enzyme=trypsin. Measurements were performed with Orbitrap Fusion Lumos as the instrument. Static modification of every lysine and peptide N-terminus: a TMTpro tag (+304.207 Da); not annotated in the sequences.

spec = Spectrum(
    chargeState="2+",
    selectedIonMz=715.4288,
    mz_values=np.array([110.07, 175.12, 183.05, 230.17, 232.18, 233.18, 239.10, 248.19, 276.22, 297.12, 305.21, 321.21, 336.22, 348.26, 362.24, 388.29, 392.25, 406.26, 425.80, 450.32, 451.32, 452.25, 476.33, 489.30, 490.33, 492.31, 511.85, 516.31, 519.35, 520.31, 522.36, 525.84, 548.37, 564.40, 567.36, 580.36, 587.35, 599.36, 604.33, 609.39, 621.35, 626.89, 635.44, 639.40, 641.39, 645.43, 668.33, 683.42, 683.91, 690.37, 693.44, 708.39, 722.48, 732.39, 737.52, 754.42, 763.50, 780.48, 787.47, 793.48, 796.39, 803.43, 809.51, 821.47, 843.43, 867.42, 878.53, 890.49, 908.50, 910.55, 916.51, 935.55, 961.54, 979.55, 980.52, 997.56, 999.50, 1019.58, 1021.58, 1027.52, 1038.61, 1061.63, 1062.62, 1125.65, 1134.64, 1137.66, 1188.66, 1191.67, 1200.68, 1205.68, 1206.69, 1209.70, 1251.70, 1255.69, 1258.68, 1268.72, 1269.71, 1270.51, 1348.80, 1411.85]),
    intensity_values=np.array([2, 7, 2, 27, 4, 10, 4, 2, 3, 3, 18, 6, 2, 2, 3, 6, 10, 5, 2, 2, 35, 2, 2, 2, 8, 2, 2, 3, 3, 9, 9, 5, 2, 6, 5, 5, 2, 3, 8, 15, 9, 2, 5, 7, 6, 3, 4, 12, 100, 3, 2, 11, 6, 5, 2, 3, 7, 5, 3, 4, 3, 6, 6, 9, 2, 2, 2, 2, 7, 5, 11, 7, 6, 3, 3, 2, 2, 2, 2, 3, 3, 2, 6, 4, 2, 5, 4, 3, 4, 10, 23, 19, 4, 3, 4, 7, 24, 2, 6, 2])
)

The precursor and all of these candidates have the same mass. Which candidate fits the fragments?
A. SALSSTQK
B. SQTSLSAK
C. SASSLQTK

B, SQTSLSAK.

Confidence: almost certain
Peaks accounted for: intact tag = 305.21 | b1 = 392.25 | y1 = 451.32 | a2 = 492.31 | b2 = 520.31 | y2 = 522.36 | b3-NH3 = 604.33 | y3 = 609.39 | b3 = 621.35 | b4-H2O = 690.37 | b4 = 708.39 | y4 = 722.48 | a5 = 793.48 | y5 = 809.51 | b5 = 821.47 | b6-H2O = 890.49 | b6 = 908.50 | y6 = 910.55 | y7-NH3 = 1021.58 | y7 = 1038.61